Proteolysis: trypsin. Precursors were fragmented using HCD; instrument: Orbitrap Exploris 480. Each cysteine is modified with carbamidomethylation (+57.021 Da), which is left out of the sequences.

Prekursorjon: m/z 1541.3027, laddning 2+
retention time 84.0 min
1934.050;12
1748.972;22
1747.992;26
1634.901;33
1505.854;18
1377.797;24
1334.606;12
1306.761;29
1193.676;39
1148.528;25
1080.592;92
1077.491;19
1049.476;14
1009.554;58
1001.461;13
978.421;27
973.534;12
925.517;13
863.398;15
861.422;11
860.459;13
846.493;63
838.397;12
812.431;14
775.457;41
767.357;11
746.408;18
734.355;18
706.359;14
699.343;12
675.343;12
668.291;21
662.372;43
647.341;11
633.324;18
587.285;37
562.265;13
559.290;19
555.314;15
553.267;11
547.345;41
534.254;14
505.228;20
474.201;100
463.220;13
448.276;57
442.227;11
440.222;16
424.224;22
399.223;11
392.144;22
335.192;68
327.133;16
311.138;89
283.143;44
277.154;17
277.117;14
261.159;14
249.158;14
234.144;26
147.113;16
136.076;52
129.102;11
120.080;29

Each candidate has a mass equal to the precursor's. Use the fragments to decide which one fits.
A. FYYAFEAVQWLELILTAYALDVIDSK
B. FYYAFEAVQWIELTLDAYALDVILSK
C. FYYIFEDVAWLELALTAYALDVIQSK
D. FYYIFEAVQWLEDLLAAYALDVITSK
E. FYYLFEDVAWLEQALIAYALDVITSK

Which one? E, FYYLFEDVAWLEQALIAYALDVITSK. Matches (b and y ions) = 5 for A, 4 for B, 15 for C, 16 for D and 26 for E.

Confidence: 99%
Explained peaks: 120.080 -> imm F, 129.102 -> y1-H2O+, 136.076 -> imm Y, 147.113 -> y1+, 234.144 -> y2+, 249.158 -> int YL-CO, 261.159 -> int LF, 277.117 -> int FE, 277.154 -> int YL, 283.143 -> a2+, 311.138 -> b2+, 327.133 -> int YY, 335.192 -> y3+, 392.144 -> int FED, 399.223 -> int ALDV, 424.224 -> int YLF, 442.227 -> int LEQA, 448.276 -> y4+, 463.220 -> int YALD, 474.201 -> b3+, 505.228 -> int LFED, 547.345 -> y5+, 553.267 -> int YLFE, 559.290 -> a4+, 587.285 -> b4+, 662.372 -> y6+, 706.359 -> a5+, 734.355 -> b5+, 775.457 -> y7+, 846.493 -> y8+, 863.398 -> b6+, 978.421 -> b7+, 1009.554 -> y9+, 1077.491 -> b8+, 1080.592 -> y10+, 1148.528 -> b9+, 1193.676 -> y11+, 1306.761 -> y12+, 1334.606 -> b10+, 1377.797 -> y13+, 1505.854 -> y14+, 1634.901 -> y15+, 1747.992 -> y16+, 1934.050 -> y17+